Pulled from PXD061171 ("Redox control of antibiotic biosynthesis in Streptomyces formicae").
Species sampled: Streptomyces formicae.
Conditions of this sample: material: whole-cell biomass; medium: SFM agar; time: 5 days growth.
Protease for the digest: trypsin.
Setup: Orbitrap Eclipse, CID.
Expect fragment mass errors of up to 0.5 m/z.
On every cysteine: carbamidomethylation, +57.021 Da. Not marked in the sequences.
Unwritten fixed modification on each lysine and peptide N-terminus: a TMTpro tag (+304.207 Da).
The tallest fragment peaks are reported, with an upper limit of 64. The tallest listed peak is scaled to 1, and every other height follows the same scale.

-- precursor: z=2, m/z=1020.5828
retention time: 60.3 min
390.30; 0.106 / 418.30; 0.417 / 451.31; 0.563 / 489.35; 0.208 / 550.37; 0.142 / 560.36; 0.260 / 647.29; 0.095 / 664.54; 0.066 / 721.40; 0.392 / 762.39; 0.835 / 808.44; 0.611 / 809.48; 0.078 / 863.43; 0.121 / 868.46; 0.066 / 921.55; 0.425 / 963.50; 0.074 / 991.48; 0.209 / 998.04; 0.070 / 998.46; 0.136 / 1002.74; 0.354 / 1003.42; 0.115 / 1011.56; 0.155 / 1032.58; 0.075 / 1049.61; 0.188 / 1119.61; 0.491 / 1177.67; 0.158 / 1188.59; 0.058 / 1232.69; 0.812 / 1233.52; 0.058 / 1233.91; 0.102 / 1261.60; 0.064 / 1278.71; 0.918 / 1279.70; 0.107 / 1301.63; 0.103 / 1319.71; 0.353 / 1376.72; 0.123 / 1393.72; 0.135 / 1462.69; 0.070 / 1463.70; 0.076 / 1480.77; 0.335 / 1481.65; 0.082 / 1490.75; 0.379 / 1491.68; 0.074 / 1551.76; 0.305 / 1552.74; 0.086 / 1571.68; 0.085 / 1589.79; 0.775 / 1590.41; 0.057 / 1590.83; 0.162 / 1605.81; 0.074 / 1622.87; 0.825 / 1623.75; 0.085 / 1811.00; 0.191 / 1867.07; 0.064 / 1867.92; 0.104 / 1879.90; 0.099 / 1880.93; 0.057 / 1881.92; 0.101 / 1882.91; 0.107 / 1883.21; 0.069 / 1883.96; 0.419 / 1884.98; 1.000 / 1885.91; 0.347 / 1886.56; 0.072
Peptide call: IAASDTQQLSGNVK
Conf.: almost certain, 99%
Modified residues: only the fixed ones
Bonds covered: 13 of 13
From protein: MucB/RseB N-terminal domain-containing protein (KY5_4729, A0A291QE18)
Order taken from the database: none
Peak labels:
1278.71 → y9
762.39 → b5
1622.87 → y13
1232.69 → b9
1589.79 → b13
808.44 → y5
451.31 → y1
1119.61 → b8
921.55 → y6
418.30 → b1
721.40 → y4
1490.75 → b12
1319.71 → b10
1480.77 → y11
1551.76 → y12
560.36 → b3
991.48 → b7
489.35 → b2
1049.61 → y7
1177.67 → y8
1011.56 → precursor-H2O^2
550.37 → y2
1393.72 → y10
1376.72 → b11
863.43 → b6
1279.70 → y9 M+1
390.30 → a1
1301.63 → b10-H2O
647.29 → b4
1552.74 → y12 M+1
1623.75 → y13 M+1
1571.68 → b13-H2O
1481.65 → y11 M+1
809.48 → y5 M+1
1463.70 → y11-NH3
1032.58 → y7-NH3
1605.81 → y13-NH3
963.50 → a7
1491.68 → b12 M+1
664.54 → y3
1261.60 → y9-NH3
1233.52 → b9 M+1